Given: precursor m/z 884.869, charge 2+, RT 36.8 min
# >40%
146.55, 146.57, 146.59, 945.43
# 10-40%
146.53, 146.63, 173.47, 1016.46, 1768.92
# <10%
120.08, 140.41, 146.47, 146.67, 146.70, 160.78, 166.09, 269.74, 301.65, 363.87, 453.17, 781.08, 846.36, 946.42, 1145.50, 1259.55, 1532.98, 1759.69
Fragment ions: 945.43: b8+; 1016.46: b9+; 846.36: b7+; 1145.50: b10+; 1259.55: b11+; 166.09: y1+; 120.08: Imm-F
Proposed peptides:
1. ERESQDTVAENDDGGF - 90%
Elemental formula: C70H105N21O33
Explained intensity: 22%
Cleavages seen: 6 of 15
Protein match: Presenilin-1 (PSEN1, P49768)
Observed mass: 1767.723 Da

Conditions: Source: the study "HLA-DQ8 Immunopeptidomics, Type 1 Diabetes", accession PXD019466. The sample comes from Homo sapiens. Recorded for this sample: material: B lymphoblastoid cells (EBV-transformed), HLA-DQ8 immunopurified peptides; extract: anti-HLA-DQ immunoaffinity, acid elution. Peptides analyzed as is, no protease digest. The instrument was Orbitrap Fusion.